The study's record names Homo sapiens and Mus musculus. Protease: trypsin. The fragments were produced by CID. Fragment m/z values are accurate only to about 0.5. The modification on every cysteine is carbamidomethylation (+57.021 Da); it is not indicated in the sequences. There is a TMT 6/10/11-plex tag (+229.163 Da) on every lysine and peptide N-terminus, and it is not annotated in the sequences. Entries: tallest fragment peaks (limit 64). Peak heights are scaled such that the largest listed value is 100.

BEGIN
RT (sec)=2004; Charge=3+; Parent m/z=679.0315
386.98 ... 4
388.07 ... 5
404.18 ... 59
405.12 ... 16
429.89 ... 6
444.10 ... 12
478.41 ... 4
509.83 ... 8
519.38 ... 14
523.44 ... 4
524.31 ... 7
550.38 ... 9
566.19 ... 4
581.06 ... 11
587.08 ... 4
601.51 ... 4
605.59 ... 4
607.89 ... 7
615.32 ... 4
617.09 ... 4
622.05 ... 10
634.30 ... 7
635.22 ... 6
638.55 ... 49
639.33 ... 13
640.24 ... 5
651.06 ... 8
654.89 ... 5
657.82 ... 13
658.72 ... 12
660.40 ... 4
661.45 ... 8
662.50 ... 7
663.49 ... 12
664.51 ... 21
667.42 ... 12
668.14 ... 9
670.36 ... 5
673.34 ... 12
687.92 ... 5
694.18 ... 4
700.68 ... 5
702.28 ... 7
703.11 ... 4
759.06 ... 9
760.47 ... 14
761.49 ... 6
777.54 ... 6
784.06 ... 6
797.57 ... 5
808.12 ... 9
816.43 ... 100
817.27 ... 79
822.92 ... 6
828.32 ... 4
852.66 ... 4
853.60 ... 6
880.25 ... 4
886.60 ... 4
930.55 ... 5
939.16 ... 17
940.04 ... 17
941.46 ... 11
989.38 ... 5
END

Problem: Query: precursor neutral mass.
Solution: 2034.073 Da, found by subtracting 1.00728 from the m/z and multiplying the difference by 3.

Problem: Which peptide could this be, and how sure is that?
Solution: KWLCNDQIDAGTR
Estimated probability: 99%

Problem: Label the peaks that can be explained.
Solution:
  404.18 y4
  405.12 y4 isotope
  444.10 b3^2+
  519.38 y5
  581.06 b5^2+
  638.55 b6^2+
  673.34 precursor-H2O^3+
  759.06 b8^2+
  760.47 y7
  761.49 y7 isotope
  816.43 b9^2+
  886.60 b3
  989.38 y9

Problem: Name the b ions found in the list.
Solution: b3, b5, b6, b8 and b9.

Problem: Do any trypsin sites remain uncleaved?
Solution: 1 altogether: after K1.